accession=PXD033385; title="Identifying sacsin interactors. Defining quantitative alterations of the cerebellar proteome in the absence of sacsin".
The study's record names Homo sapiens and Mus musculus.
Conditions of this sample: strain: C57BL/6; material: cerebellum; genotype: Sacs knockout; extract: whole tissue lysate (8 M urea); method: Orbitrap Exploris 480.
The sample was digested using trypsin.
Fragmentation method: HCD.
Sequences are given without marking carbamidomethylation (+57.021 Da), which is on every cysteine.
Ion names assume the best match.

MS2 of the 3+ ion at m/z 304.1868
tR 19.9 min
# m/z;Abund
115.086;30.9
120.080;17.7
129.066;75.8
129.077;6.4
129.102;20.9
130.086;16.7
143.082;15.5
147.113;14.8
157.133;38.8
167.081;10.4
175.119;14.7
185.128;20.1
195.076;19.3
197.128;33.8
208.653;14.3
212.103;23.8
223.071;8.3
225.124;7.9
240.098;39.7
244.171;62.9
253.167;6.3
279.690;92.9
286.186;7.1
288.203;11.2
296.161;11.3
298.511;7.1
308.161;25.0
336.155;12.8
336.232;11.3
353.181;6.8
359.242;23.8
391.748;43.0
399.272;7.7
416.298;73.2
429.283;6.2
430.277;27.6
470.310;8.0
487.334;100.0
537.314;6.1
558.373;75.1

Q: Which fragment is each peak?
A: {"147.11": "y(1) +K", "416.30": "y(3) +LR", "208.65": "y(3)^2", "487.33": "y(4) +A", "244.17": "y(4)^2", "558.37": "y(5) +A", "279.69": "y(5)^2", "225.12": "b(2) +(-17.03)-QI", "353.18": "b(3) +Q", "129.10": "y(1)-18", "130.09": "y(1)-17", "286.19": "y(2)-17", "399.27": "y(3)-17", "470.31": "y(4)-17", "391.75": "y(7)-17^2", "336.16": "b(3)-17", "197.13": "a(2)", "298.51": "precursor-17^3", "115.09": "internal-AA-28", "143.08": "internal-AA", "157.13": "internal-AL-28", "185.13": "internal-AL"}

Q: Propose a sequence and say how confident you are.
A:
  (-17.03)-QIQAALRK, probability 0.99

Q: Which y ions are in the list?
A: y1, y3, y4 and y5.

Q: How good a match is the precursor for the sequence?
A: The error is -1.1 ppm relative to the theoretical m/z of 304.1871.

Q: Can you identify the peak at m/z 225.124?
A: m/z 225.124 represents b(2), namely the first 2 residues (QI), charge 1+.

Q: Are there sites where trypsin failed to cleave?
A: The peptide has 1, after R7.